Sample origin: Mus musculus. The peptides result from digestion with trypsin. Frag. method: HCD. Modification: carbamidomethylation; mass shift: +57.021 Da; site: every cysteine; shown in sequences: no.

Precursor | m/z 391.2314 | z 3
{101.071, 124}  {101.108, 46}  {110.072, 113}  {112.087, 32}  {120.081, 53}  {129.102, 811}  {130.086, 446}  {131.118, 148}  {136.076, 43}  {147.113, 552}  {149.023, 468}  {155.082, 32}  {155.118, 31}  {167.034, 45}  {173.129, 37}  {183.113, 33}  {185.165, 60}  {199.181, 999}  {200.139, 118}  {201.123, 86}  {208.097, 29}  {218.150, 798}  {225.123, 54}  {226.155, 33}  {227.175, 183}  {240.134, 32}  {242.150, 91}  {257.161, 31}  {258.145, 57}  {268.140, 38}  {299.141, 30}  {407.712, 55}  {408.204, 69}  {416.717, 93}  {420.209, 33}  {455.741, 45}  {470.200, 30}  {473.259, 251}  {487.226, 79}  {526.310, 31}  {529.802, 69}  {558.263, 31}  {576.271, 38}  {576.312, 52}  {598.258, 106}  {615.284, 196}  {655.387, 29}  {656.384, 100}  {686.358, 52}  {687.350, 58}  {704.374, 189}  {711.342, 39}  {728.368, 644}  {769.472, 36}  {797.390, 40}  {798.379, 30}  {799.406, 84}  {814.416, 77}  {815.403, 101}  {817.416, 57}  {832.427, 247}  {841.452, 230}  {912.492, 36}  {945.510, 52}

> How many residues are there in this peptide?
It has 10 residues.

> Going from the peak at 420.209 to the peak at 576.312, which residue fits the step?
Difference 156.103, in line with arginine (R) (residue mass 156.101).

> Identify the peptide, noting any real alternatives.
1. LLLQQRSDAK: 0.99

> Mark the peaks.
101.071 is Q immonium; 101.108 is K immonium; 112.087 is R-17 immonium; 129.102 is y1-18; 130.086 is y1-17; 147.113 is y1; 199.181 is a2; 200.139 is y2-18; 201.123 is y2-17; 218.150 is y2; 227.175 is b2; 242.150 is int(LQ); 407.712 is y7-18^2+; 408.204 is y7-17^2+; 416.717 is y7^2+; 420.209 is y4; 473.259 is y8^2+; 487.226 is int(QRSD); 526.310 is int(LQQR); 529.802 is y9^2+; 576.312 is y5; 686.358 is y6-18; 704.374 is y6; 814.416 is y7-18; 815.403 is y7-17; 832.427 is y7; 945.510 is y8